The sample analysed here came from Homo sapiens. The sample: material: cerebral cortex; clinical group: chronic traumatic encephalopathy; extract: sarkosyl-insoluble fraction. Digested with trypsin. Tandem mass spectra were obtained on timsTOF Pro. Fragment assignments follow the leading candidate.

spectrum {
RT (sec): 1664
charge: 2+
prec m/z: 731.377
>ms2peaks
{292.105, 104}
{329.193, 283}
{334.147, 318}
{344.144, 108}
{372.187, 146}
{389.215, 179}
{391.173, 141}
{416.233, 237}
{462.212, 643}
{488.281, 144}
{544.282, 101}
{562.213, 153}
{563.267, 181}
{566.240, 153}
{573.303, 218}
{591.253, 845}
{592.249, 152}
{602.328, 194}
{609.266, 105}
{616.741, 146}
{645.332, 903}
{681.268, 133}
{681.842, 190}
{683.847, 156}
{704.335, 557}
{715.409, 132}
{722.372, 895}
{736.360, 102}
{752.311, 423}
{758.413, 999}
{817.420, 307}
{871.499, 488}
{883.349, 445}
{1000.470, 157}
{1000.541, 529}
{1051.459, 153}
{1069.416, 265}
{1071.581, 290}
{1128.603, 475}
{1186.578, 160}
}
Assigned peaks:
329.193,y3+
544.282,y5+
645.332,y6+
758.413,y7+
871.499,y8+
1000.541,y9+
1071.581,y10+
1128.603,y11+
681.842,y13++
334.147,b3+
391.173,b4+
462.212,b5+
591.253,b6+
704.335,b7+
817.420,b8+
722.372,parent-H2O++
292.105,int D[-18.0106]HG
Sequences that fit:
- VD[-18.0106]HGAEIITQSPGR (confidence 0.90)
Mods: dehydration on D2; Molecular formula: C62H100N20O21; Explained intensity: 66%; Bond coverage: 9 of 13; Organism: Homo sapiens; Precursor neutral mass: 1460.739 Da